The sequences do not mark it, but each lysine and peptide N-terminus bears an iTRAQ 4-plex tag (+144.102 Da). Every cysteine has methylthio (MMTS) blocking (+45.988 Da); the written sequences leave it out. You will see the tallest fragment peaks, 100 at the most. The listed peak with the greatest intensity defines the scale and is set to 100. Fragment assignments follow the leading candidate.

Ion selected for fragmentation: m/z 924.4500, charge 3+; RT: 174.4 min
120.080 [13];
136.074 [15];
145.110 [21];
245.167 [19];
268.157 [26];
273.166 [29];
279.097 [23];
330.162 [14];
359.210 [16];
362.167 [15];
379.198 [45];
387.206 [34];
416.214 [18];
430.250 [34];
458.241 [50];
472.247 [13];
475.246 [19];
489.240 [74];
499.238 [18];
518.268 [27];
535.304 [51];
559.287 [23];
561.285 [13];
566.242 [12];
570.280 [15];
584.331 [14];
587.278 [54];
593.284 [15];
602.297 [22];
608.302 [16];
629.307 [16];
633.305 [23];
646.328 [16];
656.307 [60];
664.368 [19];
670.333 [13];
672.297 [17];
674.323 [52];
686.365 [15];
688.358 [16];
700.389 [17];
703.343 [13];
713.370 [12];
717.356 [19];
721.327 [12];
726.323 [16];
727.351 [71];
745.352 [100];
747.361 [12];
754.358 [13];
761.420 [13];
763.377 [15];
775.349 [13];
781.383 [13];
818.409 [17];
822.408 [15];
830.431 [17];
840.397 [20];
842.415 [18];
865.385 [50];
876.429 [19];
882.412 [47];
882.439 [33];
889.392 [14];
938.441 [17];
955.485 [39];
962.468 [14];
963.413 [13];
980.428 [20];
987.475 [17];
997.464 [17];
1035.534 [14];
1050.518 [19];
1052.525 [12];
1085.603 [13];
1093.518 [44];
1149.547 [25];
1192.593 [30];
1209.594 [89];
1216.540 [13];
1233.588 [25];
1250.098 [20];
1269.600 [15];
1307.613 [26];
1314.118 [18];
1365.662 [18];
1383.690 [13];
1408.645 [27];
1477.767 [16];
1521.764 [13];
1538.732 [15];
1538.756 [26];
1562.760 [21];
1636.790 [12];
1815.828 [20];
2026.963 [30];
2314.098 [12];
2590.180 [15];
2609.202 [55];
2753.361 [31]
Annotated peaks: 535.304 = y4, 268.157 = y4^2+, 781.383 = y6 +MD, 882.412 = y7 +T, 997.464 = y8 +D, 499.238 = y8^2+, 1209.594 = y10 +VL, 1538.756 = y13 +ITD, 2026.963 = y17, 2314.098 = y20 +ESA, 1250.098 = y23^2+ +GGA, 273.166 = b1 +Q, 387.206 = b3 +GG, 458.241 = b4 +A, 587.278 = b5 +E, 674.323 = b6 +S, 745.352 = b7 +A, 842.415 = b8 +P, 955.485 = b9 +I, 1233.588 = b11 +YD, 1562.760 = b14 +ITD, 633.305 = y5-17, 763.377 = y6-18, 865.385 = y7-17, 980.428 = y8-17, 1093.518 = y9-17, 1192.593 = y10-17, 1307.613 = y11-17, 1408.645 = y12-17, 1521.764 = y13-17, 1636.790 = y14-17, 818.409 = y14-18^2+, 656.307 = b6-18, 727.351 = b7-18, 1216.540 = b11-17, 245.167 = a1, 359.210 = a3, 430.250 = a4, 646.328 = a6, 717.356 = a7, 279.097 = YD internal, 330.162 = DIT internal, 120.080 = Imm-F, 136.074 = Imm-Y, 145.110 = intact tag
Rank 1: QGGAESAPIYDITDVLDTMDRFGR (very high, 99%)
Modifications: only the fixed ones; Elemental formula: C116[13C]3H187N32[15N]O41S; Error: -2.6 ppm; Explained intensity: 57%; Backbone bonds with an ion: 14 of 23; Source protein: MBL fold metallo-hydrolase (DN052_09730, A0A2W1K1W4); Position in protein: 117-140; Order taken from the database: Y10-D11, I12-D14, V15-L16, M19-D20, R21-R24

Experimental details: Sample: Acidithiobacillus ferrooxidans ATCC 53993. Recorded for this sample: strain: ATCC 53993; material: cells; itraq mix: control (114), adapted to 100 mM CdSO4 (115), 60 min shock in 75 mM CdSO4 (116). Digested with trypsin. The instrument in this experiment was TripleTOF 5600.